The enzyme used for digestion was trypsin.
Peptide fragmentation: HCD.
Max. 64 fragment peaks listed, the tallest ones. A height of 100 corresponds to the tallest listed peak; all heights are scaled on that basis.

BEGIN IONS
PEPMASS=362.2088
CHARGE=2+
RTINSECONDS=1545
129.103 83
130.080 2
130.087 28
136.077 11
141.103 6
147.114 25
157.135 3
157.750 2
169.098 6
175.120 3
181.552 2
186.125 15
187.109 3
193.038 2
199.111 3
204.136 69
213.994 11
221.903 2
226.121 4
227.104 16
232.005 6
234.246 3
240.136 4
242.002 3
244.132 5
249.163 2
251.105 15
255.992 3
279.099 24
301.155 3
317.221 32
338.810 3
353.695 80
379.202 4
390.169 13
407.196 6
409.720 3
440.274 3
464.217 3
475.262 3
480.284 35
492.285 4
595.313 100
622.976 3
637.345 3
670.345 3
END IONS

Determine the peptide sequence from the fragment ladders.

The neutral mass calculated from the precursor m/z 362.2088 and charge 2+ is 722.403 Da.

y series (read from the C-terminus; start 19.018, water plus a proton):
y1 147.114: +128.096 = K
y2 204.136: +57.022 = G
y3 317.221: +113.085 = L/I
y4 480.284: +163.063 = Y
y5 595.313: +115.029 = D
Interval from the last y ion to the full peptide (MH+): 128.10 = K

We read the b series from the N-terminus, starting from a proton (1.007):
b2 244.132: +243.125 = possibly D + K, or R + S (order not shown)
b3 407.196: +163.064 = Y
How far from the last b ion to MH+ minus water? 298.20 = a gap, left open

Match: KDYLGK, calculated mass 722.396 Da. Caveat: nothing in these steps tells L from I.

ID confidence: 99%
Fragment matches:
129.103	y1-H2O
130.087	y1-NH3
136.077	imm Y
147.114	y1
186.125	y2-H2O
187.109	y2-NH3
204.136	y2
226.121	b2-H2O
227.104	b2-NH3
244.132	b2
251.105	DY-CO internal
279.099	DY internal
317.221	y3
353.695	precursor-NH3^2
379.202	a3
390.169	b3-NH3
407.196	b3
480.284	y4
595.313	y5